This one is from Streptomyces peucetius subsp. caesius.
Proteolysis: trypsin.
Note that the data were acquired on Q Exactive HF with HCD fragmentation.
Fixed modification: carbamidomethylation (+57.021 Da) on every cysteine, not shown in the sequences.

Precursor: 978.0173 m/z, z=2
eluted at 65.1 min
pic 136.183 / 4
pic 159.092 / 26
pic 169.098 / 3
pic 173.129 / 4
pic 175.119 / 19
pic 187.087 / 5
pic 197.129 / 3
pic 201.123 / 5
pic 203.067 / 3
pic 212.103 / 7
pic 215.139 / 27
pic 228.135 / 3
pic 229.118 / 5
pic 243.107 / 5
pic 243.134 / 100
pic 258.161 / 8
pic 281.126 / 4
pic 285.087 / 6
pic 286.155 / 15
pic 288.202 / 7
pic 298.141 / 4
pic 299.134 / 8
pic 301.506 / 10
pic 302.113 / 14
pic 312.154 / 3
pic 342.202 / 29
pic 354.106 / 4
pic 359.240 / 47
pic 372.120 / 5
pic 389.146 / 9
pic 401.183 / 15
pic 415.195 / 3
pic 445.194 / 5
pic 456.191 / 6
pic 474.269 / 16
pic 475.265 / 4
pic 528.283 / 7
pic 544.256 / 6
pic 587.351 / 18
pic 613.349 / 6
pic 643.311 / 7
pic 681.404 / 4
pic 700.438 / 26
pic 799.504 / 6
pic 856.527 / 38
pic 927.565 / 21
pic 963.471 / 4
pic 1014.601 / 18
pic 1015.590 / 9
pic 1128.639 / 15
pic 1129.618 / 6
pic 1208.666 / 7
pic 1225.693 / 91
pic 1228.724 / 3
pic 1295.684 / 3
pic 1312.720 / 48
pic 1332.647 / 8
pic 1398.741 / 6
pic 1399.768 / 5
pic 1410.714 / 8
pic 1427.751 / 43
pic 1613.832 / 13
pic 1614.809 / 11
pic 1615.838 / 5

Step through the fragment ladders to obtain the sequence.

Converting the precursor at m/z 978.0173 (2+) to neutral mass gives 1954.020 Da.

y ions read from the C-terminal end; the starting point is water plus a proton (19.018):
y1 175.119: +156.101 = R
y2 288.202: +113.083 = L/I
y3 359.240: +71.038 = A
y4 474.269: +115.029 = D
y5 587.351: +113.082 = L/I
y6 700.438: +113.087 = L/I
y7 799.504: +99.066 = V
y8 856.527: +57.023 = G
y9 927.565: +71.038 = A
y10 1014.601: +87.036 = S
y11 1128.639: +114.038 = N
y12 1225.693: +97.054 = P
y13 1312.720: +87.027 = S
y14 1427.751: +115.031 = D
y15 1613.832: +186.081 = W
How far from the last y ion to MH+? 341.20 = unidentified residues

b series, N-terminal end first, starting from the mass of a proton (1.007):
b2 243.134: +242.127 = a mass that would fit E + L/I, or K + N
b3 342.202: +99.068 = V
b4 528.283: +186.081 = W
b5 643.311: +115.028 = D

Result: (242.127 Da)VWDSPNSAGVLLDALR, incomplete where a mass is shown. Mass does not tell L from I, so L stands for either.

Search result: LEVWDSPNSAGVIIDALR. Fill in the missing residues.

Gap 242.127 -> LE (242.127)
Calculated mass 1954.016 Da; observed 1954.020 Da.

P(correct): 99%
Identified fragments:
* 159.092 = imm. W
* 175.119 = y1
* 201.123 = int EV-CO
* 203.067 = int DS
* 212.103 = int PN
* 215.139 = a2
* 228.135 = int AGV
* 229.118 = int EV
* 243.134 = b2
* 258.161 = int VW-CO
* 281.126 = int SPN-H2O
* 286.155 = int VW
* 288.202 = y2
* 299.134 = int SPN
* 302.113 = int WD
* 342.202 = b3
* 359.240 = y3
* 389.146 = int WDS
* 401.183 = int VWD
* 415.195 = int EVW
* 474.269 = y4
* 528.283 = b4
* 587.351 = y5
* 613.349 = y12²⁺
* 643.311 = b5
* 700.438 = y6
* 799.504 = y7
* 856.527 = y8
* 927.565 = y9
* 1014.601 = y10
* 1128.639 = y11
* 1208.666 = y12-NH3
* 1225.693 = y12
* 1312.720 = y13
* 1410.714 = y14-NH3
* 1427.751 = y14
* 1613.832 = y15